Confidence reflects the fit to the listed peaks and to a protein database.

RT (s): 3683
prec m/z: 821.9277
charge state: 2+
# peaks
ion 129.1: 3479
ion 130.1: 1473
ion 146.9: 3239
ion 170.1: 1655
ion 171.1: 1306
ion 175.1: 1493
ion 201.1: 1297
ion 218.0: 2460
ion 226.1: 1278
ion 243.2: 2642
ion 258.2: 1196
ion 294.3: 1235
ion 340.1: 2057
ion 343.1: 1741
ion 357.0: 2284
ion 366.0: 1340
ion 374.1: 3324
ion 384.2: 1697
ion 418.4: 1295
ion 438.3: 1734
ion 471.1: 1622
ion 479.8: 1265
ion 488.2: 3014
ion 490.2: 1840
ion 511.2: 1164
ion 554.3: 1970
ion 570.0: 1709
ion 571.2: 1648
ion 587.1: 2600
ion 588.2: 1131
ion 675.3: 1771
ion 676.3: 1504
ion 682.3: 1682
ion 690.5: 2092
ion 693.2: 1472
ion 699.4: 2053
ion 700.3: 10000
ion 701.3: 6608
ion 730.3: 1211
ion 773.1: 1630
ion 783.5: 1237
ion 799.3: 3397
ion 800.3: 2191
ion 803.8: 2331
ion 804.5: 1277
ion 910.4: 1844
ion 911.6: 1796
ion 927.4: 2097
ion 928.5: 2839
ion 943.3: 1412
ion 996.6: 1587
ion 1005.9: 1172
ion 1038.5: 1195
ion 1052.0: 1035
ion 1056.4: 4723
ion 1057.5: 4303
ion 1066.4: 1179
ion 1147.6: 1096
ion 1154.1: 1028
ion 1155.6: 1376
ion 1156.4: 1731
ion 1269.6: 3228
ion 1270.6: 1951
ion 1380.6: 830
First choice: NMQNVEQVPLTLEK (99%)
Modifications: none
Molecular formula: C70H119N19O24S
Intensity explained: 46%
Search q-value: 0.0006
Source protein: Proteasome subunit beta (LOC121393661, A0A8J1KR27)
Observed mass: 1641.841 Da
Residues the ladder does not order: N1-M2, P9-L10, T11-E13
Peaks accounted for: 129.1: y1-18, 146.9: y1, 218.0: a2, 357.0: b3-17, 374.1: b3, 471.1: b4-17, 488.2: b4, 490.2: y4, 587.1: b5, 588.2: b5 M+1, 682.3: y6-18, 699.4: y12^2+, 700.3: y6, 799.3: y7, 800.3: y7 M+1, 927.4: y8, 943.3: b8, 1038.5: y9-18, 1056.4: y9, 1155.6: y10, 1269.6: y11, 1270.6: y11 M+1, 1380.6: y12-17

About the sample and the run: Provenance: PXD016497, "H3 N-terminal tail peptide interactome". The sample under study is from Xenopus laevis. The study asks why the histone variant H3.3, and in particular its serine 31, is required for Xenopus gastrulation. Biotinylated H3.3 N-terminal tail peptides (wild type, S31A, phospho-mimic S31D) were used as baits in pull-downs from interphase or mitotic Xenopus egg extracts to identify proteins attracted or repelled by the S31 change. Experimental condition: material: egg extract; extract: biotinylated H3.3 N-terminal tail peptide pull-down, streptavidin beads. The proteins underwent trypsin digestion. Acquisition details: instrument Orbitrap Fusion, fragmentation HCD. Low-resolution MS/MS; allow 0.5 m/z on fragment masses.